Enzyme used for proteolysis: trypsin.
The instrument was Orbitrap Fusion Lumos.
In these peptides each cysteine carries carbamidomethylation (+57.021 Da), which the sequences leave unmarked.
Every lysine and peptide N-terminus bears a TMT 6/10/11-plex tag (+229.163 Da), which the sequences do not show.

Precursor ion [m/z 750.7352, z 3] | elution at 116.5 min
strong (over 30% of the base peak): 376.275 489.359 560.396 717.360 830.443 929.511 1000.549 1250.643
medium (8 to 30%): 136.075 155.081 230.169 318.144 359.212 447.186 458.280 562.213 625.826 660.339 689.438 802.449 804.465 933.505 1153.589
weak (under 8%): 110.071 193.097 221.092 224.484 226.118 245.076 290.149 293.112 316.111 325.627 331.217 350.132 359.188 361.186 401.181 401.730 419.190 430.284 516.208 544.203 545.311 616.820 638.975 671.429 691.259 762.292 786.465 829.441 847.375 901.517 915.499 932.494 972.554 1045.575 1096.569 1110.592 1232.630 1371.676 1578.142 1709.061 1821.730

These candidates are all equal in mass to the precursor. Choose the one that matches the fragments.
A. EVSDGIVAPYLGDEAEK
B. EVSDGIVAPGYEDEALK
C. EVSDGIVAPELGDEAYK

Answer: B, EVSDGIVAPGYEDEALK.

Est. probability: 99%
Fragment ions: 136.075 -> Imm-Y | 155.081 -> internal PG | 193.097 -> internal GY-CO | 221.092 -> internal GY | 226.118 -> internal APG | 230.169 -> intact tag | 245.076 -> internal ED | 293.112 -> internal YE | 316.111 -> internal DEA | 318.144 -> internal PGY | 331.217 -> a_1+ | 350.132 -> internal GYE | 359.212 -> b_1+ | 376.275 -> y_1+ | 430.284 -> a_2+ | 447.186 -> internal PGYE | 458.280 -> b_2+ | 489.359 -> y_2+ | 545.311 -> b_3+ | 560.396 -> y_3+ | 562.213 -> internal PGYED | 616.820 -> y_9-H2O++ | 625.826 -> y_9++ | 660.339 -> b_4+ | 671.429 -> y_4-H2O+ | 689.438 -> y_4+ | 691.259 -> internal PGYEDE | 717.360 -> b_5+ | 802.449 -> a_6+ | 804.465 -> y_5+ | 830.443 -> b_6+ | 901.517 -> a_7+ | 915.499 -> y_6-H2O+ | 929.511 -> b_7+ | 933.505 -> y_6+ | 972.554 -> a_8+ | 1000.549 -> b_8+ | 1096.569 -> y_7+ | 1153.589 -> y_8+ | 1232.630 -> y_9-H2O+ | 1250.643 -> y_9+